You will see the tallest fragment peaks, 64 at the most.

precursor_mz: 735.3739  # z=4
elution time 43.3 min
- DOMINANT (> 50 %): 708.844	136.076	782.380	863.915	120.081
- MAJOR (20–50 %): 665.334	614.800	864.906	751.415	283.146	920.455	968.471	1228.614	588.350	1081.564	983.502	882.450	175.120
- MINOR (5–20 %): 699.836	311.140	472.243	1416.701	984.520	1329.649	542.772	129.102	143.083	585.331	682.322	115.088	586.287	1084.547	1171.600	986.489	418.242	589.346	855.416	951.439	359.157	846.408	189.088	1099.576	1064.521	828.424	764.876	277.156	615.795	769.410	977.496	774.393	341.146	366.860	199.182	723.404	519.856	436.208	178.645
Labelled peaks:
y1: 175.12
y3: 418.24
y5: 588.35
y6: 751.42
y7: 882.45
y8: 983.50
y9: 1084.55
y9 2+: 542.77
y10: 1171.60
y10 2+: 586.29
y11: 1228.61
y11 2+: 614.80
y12: 1329.65
y12 2+: 665.33
y13: 1416.70
y13 2+: 708.84
y14 2+: 782.38
y15 2+: 863.92
y16 2+: 920.46
b2: 143.08
b4: 359.16
b5: 472.24
b6: 585.33
b8: 828.42
b10: 986.49
b11: 1099.58
y13-H2O 2+: 699.84
y15-NH3 2+: 855.42
b4-H2O: 341.15
b10-H2O: 968.47
b11-H2O: 1081.56
a2: 115.09
internal-ST: 189.09
internal-IY: 277.16
internal-YF-CO: 283.15
internal-YF: 311.14
F immonium: 120.08
Y immonium: 136.08
Assignment: AASELINEGTLIYFSTGSTTMYGLKDR (99%)
PTMs: none
Mass error: +8.0 ppm
Intensity explained: 82%
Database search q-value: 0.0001
Protein: Dissimilatory sulfite reductase D (DsrD) (SAMN02745219_00874, A0A1M6DA61)
Residues: 44-70
Measured neutral mass: 2937.466 Da
Residues whose order the peaks leave open: S3-E4, N7-E8, G9-T10, G23-L24, K25-D26

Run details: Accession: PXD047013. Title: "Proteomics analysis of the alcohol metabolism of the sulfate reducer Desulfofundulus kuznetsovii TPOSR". Sample origin: Desulfofundulus sp. TPOSR. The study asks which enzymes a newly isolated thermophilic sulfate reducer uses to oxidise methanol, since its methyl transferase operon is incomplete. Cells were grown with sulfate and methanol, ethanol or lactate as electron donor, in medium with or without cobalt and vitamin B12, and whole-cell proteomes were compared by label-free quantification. Sample details: strain: TPOSR (DSM 110707); genome: GCF_011393055.1; material: cells; treatment: lactate (20 mM) as electron donor; time: mid-exponential phase. The digestion used trypsin. Data were collected with HCD fragmentation on Orbitrap Exploris 480.